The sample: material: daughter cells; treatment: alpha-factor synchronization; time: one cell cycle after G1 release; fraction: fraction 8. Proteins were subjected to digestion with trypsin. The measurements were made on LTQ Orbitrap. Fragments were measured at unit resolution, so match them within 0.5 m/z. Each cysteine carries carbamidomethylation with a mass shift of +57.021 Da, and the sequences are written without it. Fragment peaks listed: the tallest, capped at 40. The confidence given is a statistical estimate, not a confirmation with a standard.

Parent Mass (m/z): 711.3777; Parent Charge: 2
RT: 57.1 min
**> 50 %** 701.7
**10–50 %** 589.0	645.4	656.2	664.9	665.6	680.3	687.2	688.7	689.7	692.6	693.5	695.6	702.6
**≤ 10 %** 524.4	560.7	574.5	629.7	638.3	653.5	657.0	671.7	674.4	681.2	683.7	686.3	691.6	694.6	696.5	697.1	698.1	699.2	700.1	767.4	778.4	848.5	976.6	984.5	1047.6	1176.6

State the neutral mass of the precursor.
Using (m/z − 1.00728) × 2, the mass is 1420.741 Da.

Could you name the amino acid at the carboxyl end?
Residue: asparagine (N).

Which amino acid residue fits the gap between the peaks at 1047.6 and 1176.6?
Gap 129.0: glutamate (E), residue mass 129.0.

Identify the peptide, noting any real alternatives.
RHELQALQAEIN
Confidence in the match: very strong, 99%
Other contenders: n/a

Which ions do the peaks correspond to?
589.0 b10(2+)
645.4 b11(2+)
976.6 b8
1176.6 b10
848.5 b7
1047.6 b9

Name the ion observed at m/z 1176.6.
m/z 1176.6 is identified as b10, representing the first 10 residues (RHELQALQAE), charge 1+.

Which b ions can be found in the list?
b7, b8, b9, b10 and b11.

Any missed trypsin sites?
1 (after R1).

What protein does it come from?
Actin cytoskeleton-regulatory complex protein END3 (END3, P39013), residues 338 to 349.